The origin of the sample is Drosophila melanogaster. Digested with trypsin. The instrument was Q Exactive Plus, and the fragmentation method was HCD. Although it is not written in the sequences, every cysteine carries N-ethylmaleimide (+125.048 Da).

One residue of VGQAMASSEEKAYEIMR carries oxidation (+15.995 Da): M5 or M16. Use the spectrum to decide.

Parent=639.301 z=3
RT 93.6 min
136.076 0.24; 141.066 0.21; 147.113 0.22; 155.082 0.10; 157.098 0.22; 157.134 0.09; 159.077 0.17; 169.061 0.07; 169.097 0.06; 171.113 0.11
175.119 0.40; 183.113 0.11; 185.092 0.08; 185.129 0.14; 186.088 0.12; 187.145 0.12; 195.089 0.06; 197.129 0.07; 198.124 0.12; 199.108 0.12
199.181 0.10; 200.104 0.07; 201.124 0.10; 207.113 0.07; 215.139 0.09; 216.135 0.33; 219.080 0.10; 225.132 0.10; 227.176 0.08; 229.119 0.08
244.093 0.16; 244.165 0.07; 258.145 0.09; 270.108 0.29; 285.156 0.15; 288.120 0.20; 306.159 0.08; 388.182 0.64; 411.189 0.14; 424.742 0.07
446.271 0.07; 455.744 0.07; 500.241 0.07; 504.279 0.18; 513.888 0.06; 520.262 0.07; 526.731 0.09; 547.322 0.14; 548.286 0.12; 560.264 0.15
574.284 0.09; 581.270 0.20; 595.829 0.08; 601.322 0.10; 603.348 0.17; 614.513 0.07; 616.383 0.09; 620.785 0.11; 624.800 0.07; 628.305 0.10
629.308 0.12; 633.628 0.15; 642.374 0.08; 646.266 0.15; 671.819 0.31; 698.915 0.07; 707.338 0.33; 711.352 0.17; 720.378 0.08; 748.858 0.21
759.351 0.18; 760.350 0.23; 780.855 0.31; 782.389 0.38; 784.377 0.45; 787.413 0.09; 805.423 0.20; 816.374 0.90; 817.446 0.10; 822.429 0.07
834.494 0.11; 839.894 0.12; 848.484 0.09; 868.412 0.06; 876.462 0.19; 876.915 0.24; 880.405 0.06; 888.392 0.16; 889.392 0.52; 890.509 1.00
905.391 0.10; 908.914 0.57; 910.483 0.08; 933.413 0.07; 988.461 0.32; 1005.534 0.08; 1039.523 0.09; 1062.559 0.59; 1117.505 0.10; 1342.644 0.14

On the basis of y(11)^2 at 671.819, y(12)^2 at 707.338 and y(6) at 782.389, the site that fits is M5, not M16. The modification is on M5: VGQAM[Oxidation]ASSEEKAYEIMR.

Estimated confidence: almost certain
What each peak is: Y immonium = 136.076, b(2) = 157.098, y(1) = 175.119, b(3) = 285.156, y(2) = 306.159, y(7)^2 = 455.744, y(8)^2 = 520.262, y(4) = 548.286, y(10)^2 = 628.305, precursor-17^3 = 633.628, y(11)^2 = 671.819, y(12)^2 = 707.338, y(5) = 711.352, y(13)-64^2 = 748.858, y(13)^2 = 780.855, y(6) = 782.389, y(14)-64^2 = 784.377, y(14)^2 = 816.374, y(16)-64^2 = 876.915, y(15)^2 = 880.405, y(16)^2 = 908.914, y(7) = 910.483, y(8) = 1039.523, y(11) = 1342.644